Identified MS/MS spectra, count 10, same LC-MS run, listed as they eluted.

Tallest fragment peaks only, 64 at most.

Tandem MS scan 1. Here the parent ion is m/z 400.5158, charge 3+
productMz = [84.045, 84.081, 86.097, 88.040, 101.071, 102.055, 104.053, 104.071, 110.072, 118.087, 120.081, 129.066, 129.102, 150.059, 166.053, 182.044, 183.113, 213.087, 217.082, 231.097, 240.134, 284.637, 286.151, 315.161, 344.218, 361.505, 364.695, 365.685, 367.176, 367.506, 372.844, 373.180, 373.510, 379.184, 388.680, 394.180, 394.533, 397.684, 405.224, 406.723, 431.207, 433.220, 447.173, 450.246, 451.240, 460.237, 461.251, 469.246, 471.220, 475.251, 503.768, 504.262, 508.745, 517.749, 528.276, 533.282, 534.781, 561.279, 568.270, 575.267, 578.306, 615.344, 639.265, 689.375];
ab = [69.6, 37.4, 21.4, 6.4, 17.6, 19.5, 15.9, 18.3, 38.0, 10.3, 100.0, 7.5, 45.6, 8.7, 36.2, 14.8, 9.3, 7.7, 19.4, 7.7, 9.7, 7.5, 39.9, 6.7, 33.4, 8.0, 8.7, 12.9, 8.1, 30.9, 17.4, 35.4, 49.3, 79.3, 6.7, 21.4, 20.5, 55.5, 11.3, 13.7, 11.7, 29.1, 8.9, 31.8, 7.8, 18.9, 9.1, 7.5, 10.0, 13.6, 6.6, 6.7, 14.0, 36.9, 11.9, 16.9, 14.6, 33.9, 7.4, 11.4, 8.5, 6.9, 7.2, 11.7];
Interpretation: REFQKTEDM[Oxidation] [near certain, 99%]
Bond coverage: 6 of 8
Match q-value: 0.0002
Species: Homo sapiens
Marked peaks: 84.045 E-H2O immonium | 84.081 K-NH3 immonium | 88.040 D immonium | 101.071 Q immonium | 102.055 E immonium | 104.053 M immonium | 120.081 F immonium | 166.053 y1 | 217.082 y2-CH4SO | 286.151 b2 | 379.184 precursor-CH4SO(3+) | 405.224 a3 | 433.220 b3 | 447.173 y4-CH4SO | 460.237 b7(2+) | 508.745 b8-H2O(2+) | 517.749 b8(2+) | 533.282 a4 | 561.279 b4 | 575.267 y5-CH4SO | 639.265 y5 | 689.375 b5

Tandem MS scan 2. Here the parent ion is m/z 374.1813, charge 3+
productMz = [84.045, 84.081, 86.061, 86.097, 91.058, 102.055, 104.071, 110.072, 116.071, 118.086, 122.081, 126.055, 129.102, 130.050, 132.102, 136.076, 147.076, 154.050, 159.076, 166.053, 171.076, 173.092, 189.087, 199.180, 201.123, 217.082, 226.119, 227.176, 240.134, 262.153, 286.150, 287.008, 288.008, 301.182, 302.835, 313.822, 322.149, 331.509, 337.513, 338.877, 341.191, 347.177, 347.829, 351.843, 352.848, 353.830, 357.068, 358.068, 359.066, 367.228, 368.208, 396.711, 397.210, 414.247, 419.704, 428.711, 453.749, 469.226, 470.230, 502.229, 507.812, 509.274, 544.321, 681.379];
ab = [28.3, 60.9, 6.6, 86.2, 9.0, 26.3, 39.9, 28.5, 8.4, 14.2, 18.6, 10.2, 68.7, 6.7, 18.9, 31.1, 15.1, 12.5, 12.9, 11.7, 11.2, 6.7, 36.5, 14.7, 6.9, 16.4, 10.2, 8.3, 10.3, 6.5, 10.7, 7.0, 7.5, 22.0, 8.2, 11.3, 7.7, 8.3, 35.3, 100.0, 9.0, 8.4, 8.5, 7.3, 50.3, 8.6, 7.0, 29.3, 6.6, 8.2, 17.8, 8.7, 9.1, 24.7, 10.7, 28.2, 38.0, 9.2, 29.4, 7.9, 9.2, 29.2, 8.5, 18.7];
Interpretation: REKPSEEM[Oxidation]V [very likely, 90%]
Bond coverage: 5 of 8
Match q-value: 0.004
Species: Homo sapiens
Marked peaks: 84.045 E-H2O immonium | 84.081 K-NH3 immonium | 102.055 E immonium | 118.086 y1 | 201.123 y2-CH4SO | 286.150 b2 | 322.149 y8(3+) | 352.848 precursor-CH4SO(3+) | 414.247 b3 | 419.704 b7-H2O(2+) | 428.711 b7(2+) | 502.229 b8(2+)

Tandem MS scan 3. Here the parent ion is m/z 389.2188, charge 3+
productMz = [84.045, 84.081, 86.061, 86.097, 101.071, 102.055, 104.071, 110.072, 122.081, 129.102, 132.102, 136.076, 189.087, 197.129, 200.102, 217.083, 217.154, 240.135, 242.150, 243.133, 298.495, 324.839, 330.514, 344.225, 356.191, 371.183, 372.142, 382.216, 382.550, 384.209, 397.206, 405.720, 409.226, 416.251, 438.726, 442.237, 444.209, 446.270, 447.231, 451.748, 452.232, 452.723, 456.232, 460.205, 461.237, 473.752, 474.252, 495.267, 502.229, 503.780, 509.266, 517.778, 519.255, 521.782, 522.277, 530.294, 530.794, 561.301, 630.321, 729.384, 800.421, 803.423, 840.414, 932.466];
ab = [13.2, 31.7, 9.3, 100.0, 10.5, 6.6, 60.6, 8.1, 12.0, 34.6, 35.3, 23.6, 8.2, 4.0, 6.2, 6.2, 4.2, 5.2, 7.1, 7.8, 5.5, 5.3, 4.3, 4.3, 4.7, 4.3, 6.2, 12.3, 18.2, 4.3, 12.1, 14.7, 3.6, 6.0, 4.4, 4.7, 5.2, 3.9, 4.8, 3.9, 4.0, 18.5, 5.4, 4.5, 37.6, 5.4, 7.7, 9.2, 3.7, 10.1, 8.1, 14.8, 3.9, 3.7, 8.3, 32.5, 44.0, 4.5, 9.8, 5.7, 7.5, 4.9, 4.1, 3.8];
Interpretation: KERHNQQLI [very likely, 90%]
Bond coverage: 3 of 8
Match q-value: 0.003
Species: Homo sapiens
Marked peaks: 84.045 E-H2O immonium | 84.081 K-NH3 immonium | 86.097 L/I immonium | 101.071 Q immonium | 102.055 E immonium | 110.072 H immonium | 132.102 y1 | 240.135 b2-H2O | 397.206 b6(2+) | 452.232 b7-H2O(2+) | 452.723 b7-NH3(2+) | 461.237 b7(2+) | 509.266 b8-NH3(2+) | 517.778 b8(2+)

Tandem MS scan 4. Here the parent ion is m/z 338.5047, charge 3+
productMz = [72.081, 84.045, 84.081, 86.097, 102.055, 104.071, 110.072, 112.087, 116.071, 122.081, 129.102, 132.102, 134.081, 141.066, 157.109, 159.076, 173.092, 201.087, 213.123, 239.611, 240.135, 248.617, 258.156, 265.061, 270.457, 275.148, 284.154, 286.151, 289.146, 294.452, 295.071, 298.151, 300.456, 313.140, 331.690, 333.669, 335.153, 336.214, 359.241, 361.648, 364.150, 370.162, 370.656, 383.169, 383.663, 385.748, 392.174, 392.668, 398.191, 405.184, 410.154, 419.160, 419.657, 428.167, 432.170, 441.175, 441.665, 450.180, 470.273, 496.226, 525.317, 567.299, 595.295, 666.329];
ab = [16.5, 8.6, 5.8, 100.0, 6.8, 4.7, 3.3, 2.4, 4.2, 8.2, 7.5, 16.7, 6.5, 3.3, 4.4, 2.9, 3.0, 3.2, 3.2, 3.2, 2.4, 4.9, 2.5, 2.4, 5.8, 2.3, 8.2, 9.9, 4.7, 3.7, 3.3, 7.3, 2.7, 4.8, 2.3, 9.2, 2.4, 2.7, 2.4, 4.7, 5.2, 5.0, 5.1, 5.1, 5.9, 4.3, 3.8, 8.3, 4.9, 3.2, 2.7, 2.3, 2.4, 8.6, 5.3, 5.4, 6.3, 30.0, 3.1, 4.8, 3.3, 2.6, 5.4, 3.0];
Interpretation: RDHSVAESL [near certain, 99%]
Bond coverage: 5 of 8
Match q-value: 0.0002
Species: Homo sapiens
Marked peaks: 72.081 V immonium | 84.045 E-H2O immonium | 86.097 L/I immonium | 102.055 E immonium | 110.072 H immonium | 112.087 R-NH3 immonium | 132.102 y1 | 173.092 int. AE-CO | 201.087 int. AE | 239.611 b4-H2O(2+) | 248.617 b4(2+) | 289.146 b5-H2O(2+) | 298.151 b5(2+) | 333.669 b6(2+) | 398.191 b7(2+) | 496.226 b4 | 567.299 a5 | 595.295 b5 | 666.329 b6

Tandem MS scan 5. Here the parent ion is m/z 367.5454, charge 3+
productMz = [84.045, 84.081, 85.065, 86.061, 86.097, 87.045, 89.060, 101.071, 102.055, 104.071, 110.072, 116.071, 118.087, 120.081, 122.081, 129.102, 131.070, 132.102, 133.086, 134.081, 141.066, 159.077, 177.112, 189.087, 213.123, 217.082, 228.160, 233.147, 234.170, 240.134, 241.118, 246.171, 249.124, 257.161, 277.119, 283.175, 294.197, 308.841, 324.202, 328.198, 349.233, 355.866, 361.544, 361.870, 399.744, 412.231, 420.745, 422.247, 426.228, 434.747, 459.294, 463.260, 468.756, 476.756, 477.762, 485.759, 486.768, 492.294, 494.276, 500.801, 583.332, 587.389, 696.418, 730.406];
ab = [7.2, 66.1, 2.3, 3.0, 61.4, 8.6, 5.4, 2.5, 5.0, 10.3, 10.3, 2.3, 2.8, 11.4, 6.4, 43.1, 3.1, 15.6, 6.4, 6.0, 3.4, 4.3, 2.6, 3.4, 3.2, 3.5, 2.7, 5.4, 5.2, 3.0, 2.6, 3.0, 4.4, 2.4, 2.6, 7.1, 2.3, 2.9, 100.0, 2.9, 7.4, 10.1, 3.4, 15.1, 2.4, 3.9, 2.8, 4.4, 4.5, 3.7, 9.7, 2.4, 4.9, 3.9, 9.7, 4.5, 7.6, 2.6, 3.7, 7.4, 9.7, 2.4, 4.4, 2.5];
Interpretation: KEFIGRHTL [near certain, 99%]
Bond coverage: 6 of 8
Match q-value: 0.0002
Species: Homo sapiens
Marked peaks: 84.045 E-H2O immonium | 84.081 K-NH3 immonium | 86.097 L/I immonium | 102.055 E immonium | 110.072 H immonium | 120.081 F immonium | 132.102 y1 | 233.147 y2 | 240.134 b2-H2O | 241.118 b2-NH3 | 361.544 precursor-H2O(3+) | 361.870 precursor-NH3(3+) | 422.247 y7(2+) | 426.228 b7-NH3(2+) | 434.747 b7(2+) | 476.756 b8-NH3(2+) | 477.762 y8-H2O(2+) | 486.768 y8(2+) | 583.332 y5 | 696.418 y6

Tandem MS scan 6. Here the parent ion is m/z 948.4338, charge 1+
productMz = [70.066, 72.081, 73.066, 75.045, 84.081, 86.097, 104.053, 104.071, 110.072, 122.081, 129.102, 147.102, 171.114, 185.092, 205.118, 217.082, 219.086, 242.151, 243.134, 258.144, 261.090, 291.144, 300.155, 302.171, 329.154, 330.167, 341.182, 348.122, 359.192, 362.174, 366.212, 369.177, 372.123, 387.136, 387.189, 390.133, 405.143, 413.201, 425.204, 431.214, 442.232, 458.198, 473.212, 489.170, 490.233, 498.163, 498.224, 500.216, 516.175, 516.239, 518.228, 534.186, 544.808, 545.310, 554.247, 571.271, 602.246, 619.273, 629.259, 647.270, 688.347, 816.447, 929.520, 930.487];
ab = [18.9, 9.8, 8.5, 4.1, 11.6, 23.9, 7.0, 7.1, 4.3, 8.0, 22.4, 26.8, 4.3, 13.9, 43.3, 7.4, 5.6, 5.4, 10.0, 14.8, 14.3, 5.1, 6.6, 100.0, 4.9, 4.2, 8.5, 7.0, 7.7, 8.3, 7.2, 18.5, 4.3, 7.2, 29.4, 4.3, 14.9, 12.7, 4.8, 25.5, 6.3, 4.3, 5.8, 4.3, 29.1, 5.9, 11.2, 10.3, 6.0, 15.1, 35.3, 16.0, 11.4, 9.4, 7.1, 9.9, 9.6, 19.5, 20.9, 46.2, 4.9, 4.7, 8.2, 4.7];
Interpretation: MESGIEPSV [near certain, 99%]
Bond coverage: 6 of 8
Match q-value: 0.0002
Species: Homo sapiens
Marked peaks: 70.066 P immonium | 72.081 V immonium | 86.097 L/I immonium | 104.053 M immonium | 171.114 int. GI | 185.092 int. PS | 205.118 y2 | 217.082 int. ES | 243.134 int. IE | 258.144 int. SGI | 261.090 b2 | 300.155 int. GIE | 302.171 y3 | 348.122 b3 | 387.136 b4-H2O | 387.189 int. ESGI | 405.143 b4 | 413.201 y4-H2O | 431.214 y4 | 490.233 a5 | 500.216 b5-H2O | 518.228 b5 | 619.273 a6 | 629.259 b6-H2O | 647.270 b6 | 688.347 y7

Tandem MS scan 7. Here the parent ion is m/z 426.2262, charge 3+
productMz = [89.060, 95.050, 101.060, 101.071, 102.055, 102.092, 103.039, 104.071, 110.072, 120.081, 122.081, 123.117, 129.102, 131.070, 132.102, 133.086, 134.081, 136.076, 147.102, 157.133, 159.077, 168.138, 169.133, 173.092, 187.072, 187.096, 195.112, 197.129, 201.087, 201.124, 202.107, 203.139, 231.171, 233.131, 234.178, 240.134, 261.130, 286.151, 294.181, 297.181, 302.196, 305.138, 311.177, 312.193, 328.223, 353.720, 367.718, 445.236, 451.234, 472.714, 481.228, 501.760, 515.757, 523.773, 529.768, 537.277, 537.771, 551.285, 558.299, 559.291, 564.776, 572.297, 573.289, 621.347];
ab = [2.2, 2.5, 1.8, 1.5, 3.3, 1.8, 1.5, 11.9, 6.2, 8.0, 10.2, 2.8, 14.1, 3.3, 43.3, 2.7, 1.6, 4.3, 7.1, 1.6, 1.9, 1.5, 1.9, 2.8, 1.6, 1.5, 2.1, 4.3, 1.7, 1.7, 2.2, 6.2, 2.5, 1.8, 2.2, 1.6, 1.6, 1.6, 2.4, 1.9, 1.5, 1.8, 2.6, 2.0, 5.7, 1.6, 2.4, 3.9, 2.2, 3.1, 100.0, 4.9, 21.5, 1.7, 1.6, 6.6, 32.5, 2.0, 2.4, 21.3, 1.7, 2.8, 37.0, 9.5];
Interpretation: REFQREDIAL [very likely, 90%]
Bond coverage: 4 of 9
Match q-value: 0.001
Species: Homo sapiens
Marked peaks: 101.071 Q immonium | 102.055 E immonium | 120.081 F immonium | 132.102 y1 | 203.139 y2 | 286.151 b2 | 472.714 b7-NH3(2+) | 481.228 b7(2+) | 537.771 b8(2+) | 564.776 b9-NH3(2+) | 573.289 b9(2+)

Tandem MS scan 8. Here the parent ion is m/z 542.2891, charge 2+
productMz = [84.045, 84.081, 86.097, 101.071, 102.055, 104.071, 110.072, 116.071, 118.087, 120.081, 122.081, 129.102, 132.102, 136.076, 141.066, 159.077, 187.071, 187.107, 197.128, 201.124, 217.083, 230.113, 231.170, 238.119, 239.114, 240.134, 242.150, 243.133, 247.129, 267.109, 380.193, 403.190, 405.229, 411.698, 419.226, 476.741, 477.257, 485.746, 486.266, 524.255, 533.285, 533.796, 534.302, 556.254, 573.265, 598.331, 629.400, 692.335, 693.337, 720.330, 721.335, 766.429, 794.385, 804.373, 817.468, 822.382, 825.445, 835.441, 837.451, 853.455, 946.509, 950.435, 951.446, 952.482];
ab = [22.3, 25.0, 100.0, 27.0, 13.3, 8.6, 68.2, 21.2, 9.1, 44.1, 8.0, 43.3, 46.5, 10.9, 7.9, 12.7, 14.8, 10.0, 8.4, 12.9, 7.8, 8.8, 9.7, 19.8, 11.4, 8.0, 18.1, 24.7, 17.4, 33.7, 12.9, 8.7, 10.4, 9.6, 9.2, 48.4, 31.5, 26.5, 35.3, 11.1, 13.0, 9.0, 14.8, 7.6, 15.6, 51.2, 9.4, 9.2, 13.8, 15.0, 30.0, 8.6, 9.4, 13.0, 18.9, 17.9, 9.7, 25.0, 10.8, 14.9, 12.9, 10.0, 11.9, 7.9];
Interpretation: HEIKSLEDL [near certain, 99%]
Bond coverage: 5 of 8
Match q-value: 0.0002
Species: Homo sapiens
Marked peaks: 84.045 E-H2O immonium | 84.081 K-NH3 immonium | 86.097 L/I immonium | 102.055 E immonium | 110.072 H immonium | 132.102 y1 | 239.114 a2 | 247.129 y2 | 267.109 b2 | 380.193 b3 | 419.226 b7(2+) | 476.741 b8(2+) | 533.285 precursor-H2O(2+) | 817.468 y7 | 837.451 b7 | 946.509 y8 | 952.482 b8

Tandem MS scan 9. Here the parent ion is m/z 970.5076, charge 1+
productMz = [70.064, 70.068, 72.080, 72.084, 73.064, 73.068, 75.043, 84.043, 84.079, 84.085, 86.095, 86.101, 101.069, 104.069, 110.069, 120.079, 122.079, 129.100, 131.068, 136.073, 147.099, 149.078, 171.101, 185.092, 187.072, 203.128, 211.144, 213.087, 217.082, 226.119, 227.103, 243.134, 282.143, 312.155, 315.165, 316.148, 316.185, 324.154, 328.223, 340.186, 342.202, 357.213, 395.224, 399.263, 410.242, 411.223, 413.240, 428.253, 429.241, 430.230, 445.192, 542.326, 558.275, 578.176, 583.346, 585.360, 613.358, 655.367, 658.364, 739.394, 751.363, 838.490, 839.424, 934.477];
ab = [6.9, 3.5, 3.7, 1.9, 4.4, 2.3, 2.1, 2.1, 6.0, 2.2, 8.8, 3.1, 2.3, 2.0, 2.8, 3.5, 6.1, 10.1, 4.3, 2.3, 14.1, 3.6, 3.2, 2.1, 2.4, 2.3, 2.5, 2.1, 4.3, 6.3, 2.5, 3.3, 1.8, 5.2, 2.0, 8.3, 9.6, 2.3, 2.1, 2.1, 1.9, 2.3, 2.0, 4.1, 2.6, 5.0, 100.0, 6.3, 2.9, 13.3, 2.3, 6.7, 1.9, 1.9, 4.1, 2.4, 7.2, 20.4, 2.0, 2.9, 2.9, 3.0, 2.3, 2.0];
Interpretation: SEVIEPPSL [near certain, 99%]
Bond coverage: 6 of 8
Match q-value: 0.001
Species: Homo sapiens
Marked peaks: 70.064 P immonium | 72.080 V immonium | 84.043 E-H2O immonium | 86.095 L/I immonium | 185.092 int. PS | 217.082 b2 | 227.103 int. EP | 243.134 int. IE | 282.143 int. PPS | 316.148 b3 | 316.185 y3 | 324.154 int. EPP | 340.186 int. IEP | 342.202 int. EVI | 395.224 y4-H2O | 411.223 b4-H2O | 413.240 y4 | 429.241 b4 | 558.275 b5 | 655.367 y6 | 839.424 b8

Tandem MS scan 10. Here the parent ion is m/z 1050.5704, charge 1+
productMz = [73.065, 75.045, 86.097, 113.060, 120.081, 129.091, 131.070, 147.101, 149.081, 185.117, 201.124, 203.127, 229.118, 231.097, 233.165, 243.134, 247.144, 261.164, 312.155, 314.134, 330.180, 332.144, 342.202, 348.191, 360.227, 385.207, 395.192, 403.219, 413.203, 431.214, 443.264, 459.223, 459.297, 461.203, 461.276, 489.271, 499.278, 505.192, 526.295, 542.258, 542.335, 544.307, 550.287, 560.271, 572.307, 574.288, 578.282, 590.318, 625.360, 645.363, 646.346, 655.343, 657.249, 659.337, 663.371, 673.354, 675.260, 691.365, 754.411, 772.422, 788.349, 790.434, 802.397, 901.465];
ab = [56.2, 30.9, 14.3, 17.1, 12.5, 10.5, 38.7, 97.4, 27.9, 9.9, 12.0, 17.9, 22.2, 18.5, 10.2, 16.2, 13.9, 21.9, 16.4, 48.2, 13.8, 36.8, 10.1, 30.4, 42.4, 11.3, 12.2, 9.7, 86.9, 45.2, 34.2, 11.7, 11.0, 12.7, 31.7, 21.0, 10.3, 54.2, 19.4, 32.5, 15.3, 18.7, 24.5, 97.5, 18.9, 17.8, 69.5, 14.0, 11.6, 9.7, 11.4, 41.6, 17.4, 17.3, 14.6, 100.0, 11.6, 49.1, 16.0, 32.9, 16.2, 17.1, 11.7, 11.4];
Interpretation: TETVFIVEI [near certain, 99%]
Bond coverage: 6 of 8
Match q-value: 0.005
Species: Homo sapiens
Marked peaks: 86.097 L/I immonium | 120.081 F immonium | 231.097 b2 | 243.134 y2-H2O | 330.180 int. TVF-H2O | 332.144 b3 | 342.202 y3-H2O | 348.191 int. TVF | 360.227 int. VFI | 403.219 a4 | 413.203 b4-H2O | 431.214 b4 | 459.297 int. VFIV | 461.276 int. TVFI | 489.271 int. FIVE | 550.287 a5 | 560.271 b5-H2O | 578.282 b5 | 663.371 a6 | 673.354 b6-H2O | 691.365 b6 | 772.422 b7-H2O | 790.434 b7 | 901.465 b8-H2O

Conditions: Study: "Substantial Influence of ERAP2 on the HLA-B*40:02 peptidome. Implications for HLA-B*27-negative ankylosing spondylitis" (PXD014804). The specimen is from Homo sapiens. Sample conditions: strain: HMy2.C1R transfected with HLA-B*40:02; material: B lymphoblastoid cells; extract: HLA class I-bound peptides (W6/32 immunoaffinity, acid elution). Protease treatment was omitted before the peptides were measured. Instrument: Q Exactive; fragmentation: HCD.